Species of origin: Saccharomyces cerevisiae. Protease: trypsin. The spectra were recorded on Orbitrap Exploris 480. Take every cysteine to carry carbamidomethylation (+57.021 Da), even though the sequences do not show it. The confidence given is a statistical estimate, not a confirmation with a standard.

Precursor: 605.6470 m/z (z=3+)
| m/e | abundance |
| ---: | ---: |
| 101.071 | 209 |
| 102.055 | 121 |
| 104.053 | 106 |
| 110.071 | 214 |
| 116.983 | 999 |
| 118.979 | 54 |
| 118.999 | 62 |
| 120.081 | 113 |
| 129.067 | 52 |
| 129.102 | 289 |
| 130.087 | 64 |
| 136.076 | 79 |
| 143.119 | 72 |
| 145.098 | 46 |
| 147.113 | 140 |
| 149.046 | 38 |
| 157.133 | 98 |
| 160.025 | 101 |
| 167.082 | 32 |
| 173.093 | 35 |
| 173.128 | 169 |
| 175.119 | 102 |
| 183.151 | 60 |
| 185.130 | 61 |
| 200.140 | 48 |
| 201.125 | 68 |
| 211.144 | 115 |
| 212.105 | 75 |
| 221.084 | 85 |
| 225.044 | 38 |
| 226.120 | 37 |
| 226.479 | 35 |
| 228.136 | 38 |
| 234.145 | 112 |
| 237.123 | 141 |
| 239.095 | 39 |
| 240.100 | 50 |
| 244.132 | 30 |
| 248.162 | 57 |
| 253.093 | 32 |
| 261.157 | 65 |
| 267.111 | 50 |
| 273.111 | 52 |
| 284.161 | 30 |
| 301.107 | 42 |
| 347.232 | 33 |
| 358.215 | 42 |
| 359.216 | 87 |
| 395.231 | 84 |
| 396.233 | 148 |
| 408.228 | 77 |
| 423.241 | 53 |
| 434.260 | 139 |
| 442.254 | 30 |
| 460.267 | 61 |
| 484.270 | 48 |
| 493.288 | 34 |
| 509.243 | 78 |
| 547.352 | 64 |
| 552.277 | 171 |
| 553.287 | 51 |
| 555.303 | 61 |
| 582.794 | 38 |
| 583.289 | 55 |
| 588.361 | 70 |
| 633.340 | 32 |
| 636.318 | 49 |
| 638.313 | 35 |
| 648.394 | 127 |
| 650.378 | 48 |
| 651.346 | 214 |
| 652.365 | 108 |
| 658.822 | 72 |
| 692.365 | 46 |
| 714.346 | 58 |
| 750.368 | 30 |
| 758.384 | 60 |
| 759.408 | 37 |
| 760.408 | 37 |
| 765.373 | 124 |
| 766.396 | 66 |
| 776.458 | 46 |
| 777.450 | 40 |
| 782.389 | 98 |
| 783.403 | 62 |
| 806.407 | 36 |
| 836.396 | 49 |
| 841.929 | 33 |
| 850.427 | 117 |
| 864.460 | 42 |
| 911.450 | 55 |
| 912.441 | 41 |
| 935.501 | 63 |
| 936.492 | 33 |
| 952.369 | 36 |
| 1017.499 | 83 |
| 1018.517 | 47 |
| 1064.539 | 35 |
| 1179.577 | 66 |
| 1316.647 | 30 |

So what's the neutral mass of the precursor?
Taking the proton mass 1.00728 off the m/z and then multiplying by 3 gives 1813.919 Da.

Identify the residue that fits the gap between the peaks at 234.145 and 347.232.
Observed difference: 113.087. Matching residue: leucine or isoleucine (L/I). Residue mass: 113.084.

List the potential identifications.
TAIHEVMEQQTISISK
Probability correct: 99%

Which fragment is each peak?
101.071 is immonium Q | 102.055 is immonium E | 104.053 is immonium M | 110.071 is immonium H | 129.102 is y1-H2O | 130.087 is y1-NH3 | 145.098 is a2 | 147.113 is y1 | 173.093 is b2 | 234.145 is y2 | 347.232 is y3 | 423.241 is b4 | 434.260 is y4 | 547.352 is y5 | 552.277 is b5 | 582.794 is y10²⁺ | 633.340 is b6-H2O | 648.394 is y6 | 651.346 is b6 | 765.373 is y13²⁺ | 776.458 is y7 | 782.389 is b7

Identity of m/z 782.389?
The ion observed at m/z 782.389 is b7. It represents the first 7 residues (TAIHEVM), charge 1+.

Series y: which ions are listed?
y1, y2, y3, y4, y5, y6, y7, y10 and y13.

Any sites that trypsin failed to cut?
Missed cleavages: none.